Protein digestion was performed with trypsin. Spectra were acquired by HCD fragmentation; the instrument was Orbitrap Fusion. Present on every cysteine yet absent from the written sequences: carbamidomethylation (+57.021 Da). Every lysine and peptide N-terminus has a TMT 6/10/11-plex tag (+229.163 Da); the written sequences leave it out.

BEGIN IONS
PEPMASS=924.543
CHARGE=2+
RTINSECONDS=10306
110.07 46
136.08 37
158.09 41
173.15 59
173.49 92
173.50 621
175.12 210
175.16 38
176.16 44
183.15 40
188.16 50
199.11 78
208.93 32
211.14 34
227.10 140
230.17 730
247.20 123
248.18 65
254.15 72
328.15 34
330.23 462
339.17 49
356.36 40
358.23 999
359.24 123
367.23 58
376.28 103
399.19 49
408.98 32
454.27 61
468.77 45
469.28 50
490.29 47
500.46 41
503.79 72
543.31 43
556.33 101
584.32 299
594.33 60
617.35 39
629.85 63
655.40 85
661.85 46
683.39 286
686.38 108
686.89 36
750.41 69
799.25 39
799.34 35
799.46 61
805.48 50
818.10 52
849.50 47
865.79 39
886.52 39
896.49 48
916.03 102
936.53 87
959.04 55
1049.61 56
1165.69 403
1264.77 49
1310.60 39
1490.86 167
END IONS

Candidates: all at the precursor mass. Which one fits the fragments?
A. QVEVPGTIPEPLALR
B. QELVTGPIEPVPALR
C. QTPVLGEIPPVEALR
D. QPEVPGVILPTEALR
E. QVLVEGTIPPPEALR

D
Matched fragment ions of the b and y series: 4 for A, 4 for B, 6 for C, 12 for D and 4 for E.

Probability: 0.99
Annotated peaks: 158.09 is y1-17, 175.12 is y1, 183.15 is internal LP-28, 199.11 is internal PT, 211.14 is internal LP, 227.10 is internal PE, 230.17 is cleaved tag, 254.15 is internal VPG, 328.15 is internal PTE, 330.23 is a1, 358.23 is b1, 359.24 is y3, 367.23 is internal PGVI, 399.19 is internal PTEA, 556.33 is a3, 584.32 is b3, 655.40 is a4, 683.39 is b4, 686.38 is y6, 799.46 is y7, 916.03 is precursor-17^2, 936.53 is b7, 1049.61 is b8, 1165.69 is y11, 1264.77 is y12, 1490.86 is y14